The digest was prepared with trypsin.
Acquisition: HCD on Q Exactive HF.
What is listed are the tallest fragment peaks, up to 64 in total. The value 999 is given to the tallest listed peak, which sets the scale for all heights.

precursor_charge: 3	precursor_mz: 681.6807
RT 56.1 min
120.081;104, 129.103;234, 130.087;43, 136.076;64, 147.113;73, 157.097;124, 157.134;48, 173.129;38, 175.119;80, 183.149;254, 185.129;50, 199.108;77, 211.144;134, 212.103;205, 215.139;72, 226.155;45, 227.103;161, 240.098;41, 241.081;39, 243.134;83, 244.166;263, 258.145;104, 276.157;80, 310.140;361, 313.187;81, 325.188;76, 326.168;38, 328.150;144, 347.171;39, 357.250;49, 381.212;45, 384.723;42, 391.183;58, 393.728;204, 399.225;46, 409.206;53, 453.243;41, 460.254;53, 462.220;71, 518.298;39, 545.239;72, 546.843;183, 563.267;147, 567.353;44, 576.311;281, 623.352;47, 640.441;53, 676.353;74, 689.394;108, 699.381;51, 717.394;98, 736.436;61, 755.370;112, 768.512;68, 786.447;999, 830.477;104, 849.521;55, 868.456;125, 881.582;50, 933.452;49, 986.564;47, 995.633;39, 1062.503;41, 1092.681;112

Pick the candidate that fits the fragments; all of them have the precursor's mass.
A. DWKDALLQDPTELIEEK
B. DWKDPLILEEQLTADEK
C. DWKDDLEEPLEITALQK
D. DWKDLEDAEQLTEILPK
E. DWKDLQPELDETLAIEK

Option B. Ion types: b and y; matched: 3 for A, 11 for B, 2 for C, 4 for D and 3 for E.

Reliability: secure
Peaks accounted for: 147.113 = y1+ +K; 276.157 = y2+ +E; 391.183 = y3+ +D; 462.220 = y4+ +A; 563.267 = y5+ +T; 676.353 = y6+ +L; 933.452 = y8+ +EQ; 1062.503 = y9+ +E; 545.239 = b4+; 755.370 = b6+ +PL; 868.456 = b7+ +I; 129.103 = y1-H2O+; 130.087 = y1-NH3+; 258.145 = y2-H2O+